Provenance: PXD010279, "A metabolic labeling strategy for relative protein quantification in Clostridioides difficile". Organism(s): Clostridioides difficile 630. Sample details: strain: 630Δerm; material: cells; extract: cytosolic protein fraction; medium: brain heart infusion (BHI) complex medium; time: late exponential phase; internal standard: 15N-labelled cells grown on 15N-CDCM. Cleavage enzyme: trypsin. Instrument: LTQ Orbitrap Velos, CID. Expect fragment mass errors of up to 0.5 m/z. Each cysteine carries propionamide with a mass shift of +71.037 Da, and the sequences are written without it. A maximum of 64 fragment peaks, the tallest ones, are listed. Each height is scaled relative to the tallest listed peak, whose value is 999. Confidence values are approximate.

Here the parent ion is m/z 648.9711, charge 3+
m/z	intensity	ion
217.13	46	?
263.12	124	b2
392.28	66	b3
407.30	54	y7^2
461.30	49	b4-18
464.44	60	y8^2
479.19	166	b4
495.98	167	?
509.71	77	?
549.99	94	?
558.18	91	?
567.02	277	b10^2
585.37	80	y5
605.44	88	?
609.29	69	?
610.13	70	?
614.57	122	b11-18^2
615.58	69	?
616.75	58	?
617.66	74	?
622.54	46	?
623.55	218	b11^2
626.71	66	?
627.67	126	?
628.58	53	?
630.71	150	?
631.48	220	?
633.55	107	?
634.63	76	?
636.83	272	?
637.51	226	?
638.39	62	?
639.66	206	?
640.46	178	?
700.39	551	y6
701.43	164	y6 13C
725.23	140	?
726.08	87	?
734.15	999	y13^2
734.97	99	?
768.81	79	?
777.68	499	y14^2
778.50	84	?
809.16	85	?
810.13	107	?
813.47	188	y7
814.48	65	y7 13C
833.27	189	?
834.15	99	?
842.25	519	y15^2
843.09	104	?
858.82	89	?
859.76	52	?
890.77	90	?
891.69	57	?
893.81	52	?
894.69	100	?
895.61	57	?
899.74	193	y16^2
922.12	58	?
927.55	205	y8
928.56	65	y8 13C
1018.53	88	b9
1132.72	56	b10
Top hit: FDESPTNKVNIN[Deamidated]GSYMK
Conf.: very strong
Other contenders: none close
Modified residues: deamidation on N12
Calculated mass: 1943.8935 Da
Error: -1.0 ppm
Intensity explained: 53%
Bonds covered: 8 of 16
Protein: Inositol-5'-monophosphate dehydrogenase (IMP dehydrogenase) (IMPDH) (IMPD) (guaB, Q185K9)
Location: 387-403